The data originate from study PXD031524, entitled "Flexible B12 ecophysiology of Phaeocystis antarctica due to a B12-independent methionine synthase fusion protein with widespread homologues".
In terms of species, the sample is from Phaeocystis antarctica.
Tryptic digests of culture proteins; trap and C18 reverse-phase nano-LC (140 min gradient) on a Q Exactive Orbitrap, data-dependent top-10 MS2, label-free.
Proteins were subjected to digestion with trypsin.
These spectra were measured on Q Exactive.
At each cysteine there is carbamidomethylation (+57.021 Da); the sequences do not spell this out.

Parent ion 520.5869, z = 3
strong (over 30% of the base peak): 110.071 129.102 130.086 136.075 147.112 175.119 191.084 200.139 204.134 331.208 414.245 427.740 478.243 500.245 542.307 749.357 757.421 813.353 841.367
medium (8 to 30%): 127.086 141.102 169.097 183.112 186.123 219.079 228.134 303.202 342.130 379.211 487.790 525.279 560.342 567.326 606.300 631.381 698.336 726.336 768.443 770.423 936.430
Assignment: DRVEPEDLQM[Oxidation]GVR
Match confidence: 99%
Mods: oxidation on M10
Chemical formula: C63H106N20O24S
Mass error: -1.3 ppm
Matched intensity: 28%
Protein match: Mg-protoporphyrin IX chelatase (PANT1444_LOCUS14427, A0A7S0EX97)
Taxon: Phaeocystis antarctica
Observed mass: 1558.739 Da
Fragment ions:
175.12: y1+
331.21: y3+
478.24: y4+
606.30: y5+
500.25: b4+
726.34: b6+
841.37: b7+
414.25: y4-CH4SO+
542.31: y5-CH4SO+
342.13: int PED